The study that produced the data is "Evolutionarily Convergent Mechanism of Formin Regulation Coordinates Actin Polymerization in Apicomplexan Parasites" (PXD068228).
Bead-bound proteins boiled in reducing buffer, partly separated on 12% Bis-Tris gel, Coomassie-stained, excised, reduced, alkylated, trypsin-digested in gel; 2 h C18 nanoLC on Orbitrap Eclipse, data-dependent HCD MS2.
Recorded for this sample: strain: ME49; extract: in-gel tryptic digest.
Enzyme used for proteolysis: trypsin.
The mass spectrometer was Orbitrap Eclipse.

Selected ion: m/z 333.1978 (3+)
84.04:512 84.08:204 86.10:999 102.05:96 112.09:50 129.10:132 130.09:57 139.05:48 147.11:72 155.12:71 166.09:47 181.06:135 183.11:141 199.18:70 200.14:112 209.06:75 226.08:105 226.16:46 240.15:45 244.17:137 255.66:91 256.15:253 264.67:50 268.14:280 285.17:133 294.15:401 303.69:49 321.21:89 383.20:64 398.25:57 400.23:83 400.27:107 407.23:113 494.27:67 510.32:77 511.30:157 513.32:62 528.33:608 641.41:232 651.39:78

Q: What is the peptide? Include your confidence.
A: ENIIQRPK, probability 99%

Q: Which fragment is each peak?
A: 147.11 is y1, 244.17 is y2, 400.27 is y3, 528.33 is y4, 264.67 is y4++, 641.41 is y5, 321.21 is y5++, 129.10 is y1-H2O, 130.09 is y1-NH3, 226.16 is y2-H2O, 510.32 is y4-H2O, 511.30 is y4-NH3, 256.15 is y4-NH3++, 226.08 is b2-H2O, 102.05 is a1, 285.17 is int. QR, 398.25 is int. IQR, 84.04 is Imm-E-H2O, 84.08 is Imm-K-NH3, 86.10 is Imm-L/I, 112.09 is Imm-R-NH3

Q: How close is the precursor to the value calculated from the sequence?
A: Calculated m/z: 333.1978; error: -0.1 ppm.